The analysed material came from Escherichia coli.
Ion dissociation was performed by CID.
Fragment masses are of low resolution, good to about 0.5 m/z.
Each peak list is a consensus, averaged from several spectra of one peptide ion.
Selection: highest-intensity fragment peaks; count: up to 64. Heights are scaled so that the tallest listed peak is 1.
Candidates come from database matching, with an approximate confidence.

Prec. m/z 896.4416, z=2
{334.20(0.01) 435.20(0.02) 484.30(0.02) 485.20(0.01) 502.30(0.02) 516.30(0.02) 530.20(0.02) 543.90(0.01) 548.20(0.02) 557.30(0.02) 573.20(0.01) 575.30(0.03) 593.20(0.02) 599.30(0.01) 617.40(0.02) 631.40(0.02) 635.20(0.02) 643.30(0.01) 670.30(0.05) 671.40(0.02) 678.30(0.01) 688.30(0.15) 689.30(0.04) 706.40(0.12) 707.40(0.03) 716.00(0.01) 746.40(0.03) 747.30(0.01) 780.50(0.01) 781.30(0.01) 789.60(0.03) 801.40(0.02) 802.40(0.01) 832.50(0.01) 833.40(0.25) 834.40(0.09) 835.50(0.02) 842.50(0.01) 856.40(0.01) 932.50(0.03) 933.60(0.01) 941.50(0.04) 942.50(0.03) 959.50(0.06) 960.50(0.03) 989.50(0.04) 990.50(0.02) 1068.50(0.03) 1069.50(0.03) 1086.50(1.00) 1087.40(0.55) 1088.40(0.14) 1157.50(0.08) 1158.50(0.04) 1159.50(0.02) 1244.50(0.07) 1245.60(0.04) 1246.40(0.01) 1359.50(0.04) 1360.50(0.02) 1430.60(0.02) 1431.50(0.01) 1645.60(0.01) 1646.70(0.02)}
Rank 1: LTFADSAPGVSDDQLQK
Reliability: 99%
Theoretical neutral mass: 1790.8687 Da; Matched intensity: 78%; Backbone bonds with an ion: 10 of 16; Protein: Signal transduction histidine-protein kinase BaeS (baeS, P30847); Species: Escherichia coli; Stretches of unproven order: L1-T2, F3-A4, Q14-K17
Peaks accounted for:
516.30,y4
746.40,y6
833.40,y7
932.50,y8
989.50,y9
1086.50,y10
1157.50,y11
1244.50,y12
1359.50,y13
789.60,y15 2+
548.20,b5
706.40,b7
959.50,b10
1068.50,y10-H2O
688.30,b7-H2O
941.50,b10-H2O
707.40,b7 13C
747.30,y6 13C
834.40,y7 13C
933.60,y8 13C
960.50,b10 13C
990.50,y9 13C
1087.40,y10 13C
1158.50,y11 13C
1245.60,y12 13C
1360.50,y13 13C